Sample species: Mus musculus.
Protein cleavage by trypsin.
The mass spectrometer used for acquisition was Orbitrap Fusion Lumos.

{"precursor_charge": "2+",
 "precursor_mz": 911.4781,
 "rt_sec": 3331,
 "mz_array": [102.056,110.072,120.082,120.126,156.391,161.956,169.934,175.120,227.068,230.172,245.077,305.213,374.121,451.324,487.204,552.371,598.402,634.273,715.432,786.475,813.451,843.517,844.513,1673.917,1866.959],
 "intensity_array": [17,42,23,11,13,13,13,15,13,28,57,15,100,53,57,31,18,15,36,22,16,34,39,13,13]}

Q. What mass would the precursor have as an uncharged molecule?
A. The expression (m/z − 1.00728) × 2 evaluates to 1820.942 Da.

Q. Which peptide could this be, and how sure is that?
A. {"[Acetyl]-SDEIFSTTLAYTK[TMTpro]": "99%"}

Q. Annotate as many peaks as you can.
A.
a(1) 102.056
immonium F 120.082
b(2)-H2O 227.068
b(2) 245.077
cleaved tag 305.213
b(3) 374.121
y(1) 451.324
b(4) 487.204
y(2) 552.371
b(5) 634.273
y(3) 715.432
y(4) 786.475

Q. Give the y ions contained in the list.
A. y1, y2, y3 and y4.

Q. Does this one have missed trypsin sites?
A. Zero missed sites.

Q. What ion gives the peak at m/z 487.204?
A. Assignment for m/z 487.204: b(4), i.e. the first 4 residues (SDEI), charge 1+.